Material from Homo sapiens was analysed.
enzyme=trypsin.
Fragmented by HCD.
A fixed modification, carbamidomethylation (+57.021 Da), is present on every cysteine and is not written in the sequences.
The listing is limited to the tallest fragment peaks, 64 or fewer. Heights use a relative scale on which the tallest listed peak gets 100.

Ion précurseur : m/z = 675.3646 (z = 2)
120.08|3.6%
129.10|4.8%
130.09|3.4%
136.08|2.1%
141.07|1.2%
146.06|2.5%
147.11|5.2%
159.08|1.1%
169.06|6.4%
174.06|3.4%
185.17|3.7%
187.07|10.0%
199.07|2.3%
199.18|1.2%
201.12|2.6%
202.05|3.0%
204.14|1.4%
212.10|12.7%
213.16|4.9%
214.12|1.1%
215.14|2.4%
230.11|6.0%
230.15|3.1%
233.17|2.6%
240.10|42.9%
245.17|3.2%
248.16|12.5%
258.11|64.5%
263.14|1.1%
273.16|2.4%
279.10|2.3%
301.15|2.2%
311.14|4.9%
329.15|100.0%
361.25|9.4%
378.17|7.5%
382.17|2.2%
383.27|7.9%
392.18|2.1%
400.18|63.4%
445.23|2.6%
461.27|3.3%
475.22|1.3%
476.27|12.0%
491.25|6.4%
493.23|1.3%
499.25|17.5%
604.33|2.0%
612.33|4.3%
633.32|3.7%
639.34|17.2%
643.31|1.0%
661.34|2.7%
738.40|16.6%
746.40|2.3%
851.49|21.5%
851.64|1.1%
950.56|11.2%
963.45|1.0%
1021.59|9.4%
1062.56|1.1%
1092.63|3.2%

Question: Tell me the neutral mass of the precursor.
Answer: 1348.715 Da, the result of (m/z minus 1.00728) times 2.

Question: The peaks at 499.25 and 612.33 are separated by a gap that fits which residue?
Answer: A residue mass of 113.08, that of leucine or isoleucine (L/I), matches the observed gap of 113.08.

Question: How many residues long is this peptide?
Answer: A total of 13 residues.

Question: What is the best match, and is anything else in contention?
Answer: (+42.01)-GSAAAVIVYDITK
Confidence in the match: 90%

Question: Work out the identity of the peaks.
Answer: 147.11 (y1), 248.16 (y2), 361.25 (y3), 476.27 (y4), 639.34 (y5), 738.40 (y6), 851.49 (y7), 950.56 (y8), 1021.59 (y9), 1092.63 (y10), 187.07 (b2), 258.11 (b3), 329.15 (b4), 400.18 (b5), 499.25 (b6), 612.33 (b7), 129.10 (y1-H2O), 130.09 (y1-NH3), 230.15 (y2-H2O), 169.06 (b2-H2O), 240.10 (b3-H2O), 311.14 (b4-H2O), 382.17 (b5-H2O), 159.08 (a2), 230.11 (a3), 301.15 (a4), 185.17 (internal-VI-CO), 213.16 (internal-VI), 214.12 (internal-AAA), 215.14 (internal-IT), 263.14 (internal-VY), 279.10 (internal-YD), 378.17 (internal-VYD), 383.27 (internal-AVIV), 392.18 (internal-YDI), 491.25 (internal-IVYD), 493.23 (internal-YDIT), 136.08 (imm(Y))